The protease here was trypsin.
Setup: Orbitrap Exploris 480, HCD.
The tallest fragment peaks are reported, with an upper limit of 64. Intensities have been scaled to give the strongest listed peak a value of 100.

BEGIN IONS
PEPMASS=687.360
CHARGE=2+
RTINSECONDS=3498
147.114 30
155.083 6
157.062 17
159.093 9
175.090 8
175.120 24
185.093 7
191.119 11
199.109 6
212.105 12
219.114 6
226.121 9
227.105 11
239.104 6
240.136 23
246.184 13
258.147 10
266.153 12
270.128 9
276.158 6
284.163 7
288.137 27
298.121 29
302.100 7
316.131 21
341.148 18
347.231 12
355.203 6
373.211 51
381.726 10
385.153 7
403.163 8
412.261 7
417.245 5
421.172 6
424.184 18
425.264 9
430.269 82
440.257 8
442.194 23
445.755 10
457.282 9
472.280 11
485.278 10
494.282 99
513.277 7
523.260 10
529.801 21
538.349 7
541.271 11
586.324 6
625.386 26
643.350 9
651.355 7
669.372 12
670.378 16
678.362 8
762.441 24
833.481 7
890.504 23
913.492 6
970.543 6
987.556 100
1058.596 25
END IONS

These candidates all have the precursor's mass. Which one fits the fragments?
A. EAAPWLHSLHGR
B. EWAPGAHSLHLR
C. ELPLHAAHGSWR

B

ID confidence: firm
Identified fragments: int PG (155.083); imm. W (159.093); y1 (175.120); int APG (226.121); a2 (288.137); b2-H2O (298.121); b2 (316.131); y6-NH3^2+ (373.211); y6^2+ (381.726); y7^2+ (417.245); y3 (425.264); y8^2+ (445.755); y9-H2O^2+ (485.278); y9^2+ (494.282); y10^2+ (529.801); y4 (538.349); y5 (625.386); p-H2O^2+ (678.362); y6 (762.441); y7 (833.481); y8 (890.504); y9 (987.556); y10 (1058.596)